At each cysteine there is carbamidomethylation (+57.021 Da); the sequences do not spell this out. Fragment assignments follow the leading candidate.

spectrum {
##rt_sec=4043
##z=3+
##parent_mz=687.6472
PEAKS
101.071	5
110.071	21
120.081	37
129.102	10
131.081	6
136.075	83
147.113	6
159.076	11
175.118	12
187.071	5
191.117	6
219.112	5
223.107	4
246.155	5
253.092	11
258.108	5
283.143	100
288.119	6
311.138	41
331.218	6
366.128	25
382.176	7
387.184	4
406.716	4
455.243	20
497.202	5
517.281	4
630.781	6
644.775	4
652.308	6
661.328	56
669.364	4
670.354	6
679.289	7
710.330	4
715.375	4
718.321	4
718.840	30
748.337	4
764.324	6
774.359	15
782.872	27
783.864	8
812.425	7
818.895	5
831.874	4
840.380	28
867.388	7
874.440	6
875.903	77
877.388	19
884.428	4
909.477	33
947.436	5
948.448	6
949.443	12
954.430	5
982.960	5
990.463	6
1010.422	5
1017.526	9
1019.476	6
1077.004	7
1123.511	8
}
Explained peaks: 175.12 [y1] | 331.22 [y2] | 517.28 [y4] | 661.33 [y12^2] | 718.84 [y13^2] | 782.87 [y14^2] | 840.38 [y15^2] | 875.90 [y16^2] | 949.44 [y17^2] | 311.14 [b2] | 382.18 [b3] | 497.20 [b4] | 884.43 [y8-17] | 710.33 [y13-17^2] | 774.36 [y14-17^2] | 831.87 [y15-17^2] | 867.39 [y16-17^2] | 283.14 [a2] | 131.08 [internal-TG-28] | 159.08 [internal-TG] | 187.07 [internal-AD] | 191.12 [internal-FA-28] | 219.11 [internal-FA] | 101.07 [Q immonium] | 120.08 [F immonium] | 136.08 [Y immonium]
Proposed peptide: YFADQN[Deamidated]GSIYTGPEGERR
Confidence: 99%
Elemental formula: C89H129N25O32
Calculated mass: 2059.9235 Da
Precursor error: -1.8 ppm
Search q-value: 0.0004
Measured neutral mass: 2059.920 Da

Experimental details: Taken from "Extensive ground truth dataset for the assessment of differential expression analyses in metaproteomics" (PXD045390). Proteins were subjected to digestion with trypsin. Spectra were acquired by HCD fragmentation; the instrument was Orbitrap Exploris 480.